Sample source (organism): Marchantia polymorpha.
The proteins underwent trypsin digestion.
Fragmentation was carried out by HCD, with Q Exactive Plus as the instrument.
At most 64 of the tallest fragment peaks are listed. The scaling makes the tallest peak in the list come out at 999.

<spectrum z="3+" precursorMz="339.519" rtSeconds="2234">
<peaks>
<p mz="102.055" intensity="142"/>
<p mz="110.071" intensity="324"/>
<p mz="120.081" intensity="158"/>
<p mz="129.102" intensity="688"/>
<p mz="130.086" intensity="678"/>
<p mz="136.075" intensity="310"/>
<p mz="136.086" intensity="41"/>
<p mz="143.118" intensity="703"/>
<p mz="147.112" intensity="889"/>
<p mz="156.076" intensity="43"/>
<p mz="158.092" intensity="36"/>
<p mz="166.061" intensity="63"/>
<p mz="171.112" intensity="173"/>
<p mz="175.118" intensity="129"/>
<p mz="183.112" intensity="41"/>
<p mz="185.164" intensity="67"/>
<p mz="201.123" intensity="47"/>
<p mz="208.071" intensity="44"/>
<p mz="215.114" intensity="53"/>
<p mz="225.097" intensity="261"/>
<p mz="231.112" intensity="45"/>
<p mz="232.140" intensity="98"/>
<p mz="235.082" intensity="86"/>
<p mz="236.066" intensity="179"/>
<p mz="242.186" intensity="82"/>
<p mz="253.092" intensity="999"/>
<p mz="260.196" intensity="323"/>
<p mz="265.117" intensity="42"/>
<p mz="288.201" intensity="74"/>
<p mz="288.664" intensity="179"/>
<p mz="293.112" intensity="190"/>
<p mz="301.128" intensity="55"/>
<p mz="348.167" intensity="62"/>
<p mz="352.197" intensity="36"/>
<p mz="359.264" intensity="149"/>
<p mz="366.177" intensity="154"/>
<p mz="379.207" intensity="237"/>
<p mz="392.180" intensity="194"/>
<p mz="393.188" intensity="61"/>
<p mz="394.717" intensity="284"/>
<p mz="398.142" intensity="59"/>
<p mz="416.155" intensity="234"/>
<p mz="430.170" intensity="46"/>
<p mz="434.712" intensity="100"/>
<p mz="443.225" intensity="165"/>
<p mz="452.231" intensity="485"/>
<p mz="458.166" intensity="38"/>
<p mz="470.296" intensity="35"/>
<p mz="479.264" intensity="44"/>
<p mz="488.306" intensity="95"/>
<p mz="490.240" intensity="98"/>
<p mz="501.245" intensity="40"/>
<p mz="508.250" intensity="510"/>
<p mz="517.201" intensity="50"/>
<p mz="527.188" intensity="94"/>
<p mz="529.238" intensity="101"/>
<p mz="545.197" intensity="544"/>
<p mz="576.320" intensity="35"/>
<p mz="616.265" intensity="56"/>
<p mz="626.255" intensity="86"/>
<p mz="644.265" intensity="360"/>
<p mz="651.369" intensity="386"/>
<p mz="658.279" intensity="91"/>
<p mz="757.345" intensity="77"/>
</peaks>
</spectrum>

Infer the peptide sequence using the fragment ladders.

The neutral mass calculated from the precursor m/z 339.519 and charge 3+ is 1015.535 Da.

The y ions, taken from the C-terminus, build up from water plus a proton (19.018):
y1 147.112: +128.094 = K
y2 260.196: +113.084 = L/I
y3 359.264: +99.068 = V
y4 488.306: +129.042 = E
y5 651.369: +163.063 = Y
Step from the last y ion to MH+: 365.17 = unidentified residues

Take a proton (1.007) as the start and read the b series from the N-terminus:
b? 366.177: +365.170 = unidentified residues
b? 529.238: +163.061 = Y
b? 658.279: +129.041 = E
b? 757.345: +99.066 = V
Interval from the last b ion to the full peptide (MH+ less H2O): 241.19 = a gap that could be K + L/I

Reading, N- to C-terminus: [365.170]YEVLK (unresolved stretches are given as masses). Mass does not tell L from I, so L stands for either.

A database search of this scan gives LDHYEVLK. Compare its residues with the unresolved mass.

LDH accounts for the 365.170 gap (calc. 365.170).
Total: 1015.534 Da calculated, 1015.535 Da from the precursor.

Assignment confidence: 99%
Matched peaks:
  147.112 y1 +K
  260.196 y2 +L
  359.264 y3 +V
  488.306 y4 +E
  651.369 y5 +Y
  394.717 y6 2+ +H
  452.231 y7 2+ +D
  366.177 b3 +LDH
  529.238 b4 +Y
  658.279 b5 +E
  757.345 b6 +V
  129.102 y1-H2O
  130.086 y1-NH3
  242.186 y2-H2O
  470.296 y4-H2O
  443.225 y7-H2O 2+
  348.167 b3-H2O
  201.123 a2
  501.245 a4
  392.180 int. YEV
  416.155 int. DHY
  430.170 int. HYE
  545.197 int. DHYE
  102.055 imm(E)
  110.071 imm(H)
  136.075 imm(Y)